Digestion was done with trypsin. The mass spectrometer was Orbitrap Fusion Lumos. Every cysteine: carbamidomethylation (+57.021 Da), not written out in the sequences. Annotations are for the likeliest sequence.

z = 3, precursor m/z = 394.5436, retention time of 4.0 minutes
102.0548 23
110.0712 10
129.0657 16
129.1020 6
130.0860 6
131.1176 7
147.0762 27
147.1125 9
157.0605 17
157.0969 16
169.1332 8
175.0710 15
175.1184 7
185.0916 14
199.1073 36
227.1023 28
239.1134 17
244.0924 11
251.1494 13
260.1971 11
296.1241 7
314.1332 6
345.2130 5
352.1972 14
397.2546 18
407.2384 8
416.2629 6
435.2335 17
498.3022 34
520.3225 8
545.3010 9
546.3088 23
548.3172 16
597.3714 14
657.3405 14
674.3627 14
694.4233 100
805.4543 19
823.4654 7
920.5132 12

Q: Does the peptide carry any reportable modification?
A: No.

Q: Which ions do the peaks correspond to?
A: y(1) +K 147.1125; y(2) +L 260.1971; y(3) +H 397.2546; y(4) +T 498.3022; y(5) +V 597.3714; y(6) +P 694.4233; y(7) +E 823.4654; y(8) +P 920.5132; b(2) +SS 175.0710; y(1)-H2O 129.1020; y(1)-NH3 130.0860; y(7)-H2O 805.4543; b(2)-H2O 157.0605; b(3)-H2O 244.0924; a(2) 147.0762; int(SP-CO) 157.0969; int(SP) 185.0916; int(PE-CO) 199.1073; int(PE) 227.1023; int(TH) 239.1134; int(HL) 251.1494; int(SPE-H2O) 296.1241; int(SPE) 314.1332; int(THL) 352.1972; int(PVTH) 435.2335; int(PVTHL) 548.3172; imm E 102.0548; imm H 110.0712

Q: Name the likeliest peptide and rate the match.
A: SSSPEPVTHLK - secure

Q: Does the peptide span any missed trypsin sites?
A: There are none.

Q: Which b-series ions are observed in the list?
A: b2.